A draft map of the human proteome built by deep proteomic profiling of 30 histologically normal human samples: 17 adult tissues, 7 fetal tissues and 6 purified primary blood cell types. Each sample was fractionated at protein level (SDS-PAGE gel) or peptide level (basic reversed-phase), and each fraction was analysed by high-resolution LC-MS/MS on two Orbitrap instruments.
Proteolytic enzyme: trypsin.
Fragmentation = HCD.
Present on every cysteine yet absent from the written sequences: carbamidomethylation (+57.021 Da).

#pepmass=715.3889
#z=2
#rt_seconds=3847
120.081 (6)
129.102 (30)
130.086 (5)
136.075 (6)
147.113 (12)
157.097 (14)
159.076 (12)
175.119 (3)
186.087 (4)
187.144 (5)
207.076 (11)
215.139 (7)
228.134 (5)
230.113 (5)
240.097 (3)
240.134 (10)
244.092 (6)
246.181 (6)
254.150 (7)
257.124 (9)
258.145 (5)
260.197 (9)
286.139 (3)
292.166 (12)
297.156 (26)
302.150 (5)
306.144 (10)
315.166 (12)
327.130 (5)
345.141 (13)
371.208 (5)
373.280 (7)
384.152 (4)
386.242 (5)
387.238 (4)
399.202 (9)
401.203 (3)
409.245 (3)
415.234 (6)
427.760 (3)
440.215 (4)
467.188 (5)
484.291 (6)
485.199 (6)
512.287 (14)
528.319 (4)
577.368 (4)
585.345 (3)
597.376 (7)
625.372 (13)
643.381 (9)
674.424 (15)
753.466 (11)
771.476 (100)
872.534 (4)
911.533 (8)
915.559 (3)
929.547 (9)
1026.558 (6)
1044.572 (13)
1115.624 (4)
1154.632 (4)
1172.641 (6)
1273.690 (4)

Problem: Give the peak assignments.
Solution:
ion	m/z
y1 +K	147.113
y2 +L	260.197
y3 +L	373.280
y5 +GF	577.368
y6 +P	674.424
y7 +P	771.476
y7^2	386.242
y9 +GT	929.547
y10 +D	1044.572
y12 +GA	1172.641
y13 +T	1273.690
b1 +(carb)-L	157.097
b2 +T	258.145
b3 +G	315.166
y1-NH3	130.086
y8-H2O^2	427.760
y9-H2O	911.533
y10-H2O	1026.558
b2-H2O	240.134
b3-H2O	297.156
a1	129.102
int(TG)	159.076
int(TGA)	230.113
int(GAD)	244.092
int(PGF)	302.150
int(TGAD)	345.141
int(PPGF)	399.202
int(PGFL)	415.234
int(PPGFL)	512.287
int(PGFLL)	528.319
int(PPGFLL)	625.372
imm(F)	120.081

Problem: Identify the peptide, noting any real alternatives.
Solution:
1. (carb)-LTGADGTPPGFLLK | 99%

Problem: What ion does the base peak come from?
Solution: The identity of the m/z 771.476 peak is y7: the last 7 residues (PPGFLLK), charge 1+.